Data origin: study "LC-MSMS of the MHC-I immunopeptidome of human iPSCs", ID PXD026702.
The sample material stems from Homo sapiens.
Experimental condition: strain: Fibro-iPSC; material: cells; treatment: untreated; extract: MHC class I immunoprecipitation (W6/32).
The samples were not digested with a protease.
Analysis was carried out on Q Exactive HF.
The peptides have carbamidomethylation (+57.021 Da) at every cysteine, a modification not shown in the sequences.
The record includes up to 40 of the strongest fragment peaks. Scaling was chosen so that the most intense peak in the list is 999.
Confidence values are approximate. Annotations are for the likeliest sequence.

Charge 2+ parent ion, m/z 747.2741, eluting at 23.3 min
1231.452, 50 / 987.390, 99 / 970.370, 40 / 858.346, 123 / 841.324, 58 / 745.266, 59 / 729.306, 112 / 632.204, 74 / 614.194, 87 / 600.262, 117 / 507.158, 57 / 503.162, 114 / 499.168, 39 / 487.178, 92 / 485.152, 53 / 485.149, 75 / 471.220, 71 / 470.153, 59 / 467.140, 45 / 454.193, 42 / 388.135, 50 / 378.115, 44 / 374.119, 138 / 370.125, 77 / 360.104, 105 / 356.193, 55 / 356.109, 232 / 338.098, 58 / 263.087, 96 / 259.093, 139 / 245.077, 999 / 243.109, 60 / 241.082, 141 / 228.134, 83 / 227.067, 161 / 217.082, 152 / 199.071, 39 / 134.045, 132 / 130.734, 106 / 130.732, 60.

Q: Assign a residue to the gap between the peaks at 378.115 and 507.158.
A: The gap amounts to 129.043; the matching residue is glutamate (E) at residue mass 129.043.

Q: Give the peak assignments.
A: 134.045 = y(1)+; 228.134 = b(2)+; 241.082 = int EE-H2O; 243.109 = int NQ; 245.077 = y(2)-H2O+; 259.093 = int EE; 263.087 = y(2)+; 356.109 = int DEE-H2O; 356.193 = b(3)+; 360.104 = y(3)-H2O+; 370.125 = int EEE-H2O; 374.119 = int DEE; 378.115 = y(3)+; 388.135 = int EEE; 454.193 = b(4)-NH3+; 471.220 = b(4)+; 487.178 = int NQDE; 503.162 = int DEEE; 507.158 = y(4)+; 600.262 = b(5)+; 729.306 = b(6)+; 841.324 = b(7)-NH3+; 858.346 = b(7)+; 970.370 = b(8)-NH3+; 987.390 = b(8)+; 1231.452 = b(10)+

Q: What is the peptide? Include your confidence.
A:
  INQDEEEEEDED 99%

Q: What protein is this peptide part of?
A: Large ribosomal subunit protein eL22 (RPL22, P35268), residues 117 to 128.

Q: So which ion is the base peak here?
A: m/z 245.077 is due to y(2)-H2O+, that is, the last 2 residues (ED), charge 1+ after loss of water.